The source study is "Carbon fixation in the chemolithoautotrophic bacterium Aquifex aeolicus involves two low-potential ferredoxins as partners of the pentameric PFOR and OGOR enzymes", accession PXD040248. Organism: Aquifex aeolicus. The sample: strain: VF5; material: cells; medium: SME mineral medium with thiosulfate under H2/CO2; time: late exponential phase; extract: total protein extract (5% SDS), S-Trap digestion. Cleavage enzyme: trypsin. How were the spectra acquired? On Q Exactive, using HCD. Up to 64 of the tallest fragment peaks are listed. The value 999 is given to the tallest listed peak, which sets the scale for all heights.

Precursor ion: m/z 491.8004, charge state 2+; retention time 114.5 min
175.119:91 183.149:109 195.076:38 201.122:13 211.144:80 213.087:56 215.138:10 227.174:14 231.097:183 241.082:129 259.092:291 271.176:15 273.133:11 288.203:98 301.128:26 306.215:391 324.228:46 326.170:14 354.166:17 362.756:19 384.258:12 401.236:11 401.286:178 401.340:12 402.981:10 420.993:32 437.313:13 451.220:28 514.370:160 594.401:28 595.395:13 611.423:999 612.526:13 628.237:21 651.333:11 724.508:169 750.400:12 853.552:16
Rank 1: EELPLILR
Est. probability: 0.99
Modifications: none
Calculated monoisotopic mass: 981.5859 Da
Mass error: +0.4 ppm
Cleavages seen: 7 of 7
Organism: Aquifex aeolicus
Measured neutral mass: 981.586 Da
Cleavage: one end was not made by the enzyme
Fragment assignments: 175.119 = y1+; 183.149 = internal-LP-CO; 211.144 = internal-LP; 227.174 = internal-LI; 231.097 = a2+; 241.082 = b2-H2O+; 259.092 = b2+; 271.176 = y2-NH3+; 288.203 = y2+; 306.215 = y5++; 324.228 = internal-LPL; 354.166 = b3-H2O+; 362.756 = y6++; 384.258 = y3-NH3+; 401.286 = y3+; 437.313 = internal-LPLI; 451.220 = b4-H2O+; 514.370 = y4+; 594.401 = y5-NH3+; 611.423 = y5+; 724.508 = y6+; 853.552 = y7+